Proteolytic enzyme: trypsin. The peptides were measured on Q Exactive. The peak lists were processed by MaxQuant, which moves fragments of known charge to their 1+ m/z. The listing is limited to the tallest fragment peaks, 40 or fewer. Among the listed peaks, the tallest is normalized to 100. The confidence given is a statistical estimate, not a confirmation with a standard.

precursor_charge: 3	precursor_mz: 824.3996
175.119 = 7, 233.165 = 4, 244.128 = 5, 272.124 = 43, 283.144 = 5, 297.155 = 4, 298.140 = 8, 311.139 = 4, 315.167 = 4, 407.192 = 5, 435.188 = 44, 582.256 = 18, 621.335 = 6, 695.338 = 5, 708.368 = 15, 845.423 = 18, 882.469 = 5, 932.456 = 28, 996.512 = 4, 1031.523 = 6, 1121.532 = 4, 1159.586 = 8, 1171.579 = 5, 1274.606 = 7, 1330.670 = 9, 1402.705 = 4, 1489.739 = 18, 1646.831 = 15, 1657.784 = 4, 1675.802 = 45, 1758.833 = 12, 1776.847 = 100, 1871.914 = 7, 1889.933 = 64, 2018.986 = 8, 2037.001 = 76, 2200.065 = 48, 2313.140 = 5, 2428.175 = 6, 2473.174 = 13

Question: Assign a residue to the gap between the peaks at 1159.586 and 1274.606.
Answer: A residue mass of 115.027, that of aspartate (D), matches the observed gap of 115.020.

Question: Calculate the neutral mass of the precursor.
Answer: By the relation M = (m/z − 1.00728) × 3, M is 2470.177 Da.

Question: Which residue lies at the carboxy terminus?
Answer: Arginine (R).

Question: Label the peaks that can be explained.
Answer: 175.12 y(1) +R | 621.34 y(5) | 708.37 y(6) +S | 845.42 y(7) +H | 932.46 y(8) +S | 1031.52 y(9) +V | 1159.59 y(10) +Q | 1274.61 y(11) +D | 1402.71 y(12) +K | 1489.74 y(13) +S | 1675.80 y(15) +GE | 1776.85 y(16) +T | 1889.93 y(17) +I | 2037.00 y(18) +F | 2200.07 y(19) +Y | 2313.14 y(20) +I | 272.12 b(2) +[Carbamyl]-DI | 435.19 b(3) +Y | 582.26 b(4) +F | 695.34 b(5) +I | 1657.78 y(15)-H2O | 1758.83 y(16)-H2O | 1871.91 y(17)-H2O | 2018.99 y(18)-H2O | 244.13 a(2) | 407.19 a(3) | 283.14 internal YF-CO | 297.16 internal QVS-H2O | 311.14 internal YF | 315.17 internal QVS

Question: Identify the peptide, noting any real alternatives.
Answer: [Carbamyl]-DIYFITGESKDQVSHSAFVER (prob. 0.85)

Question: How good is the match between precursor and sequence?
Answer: Computed m/z 824.3994, giving +0.2 ppm error.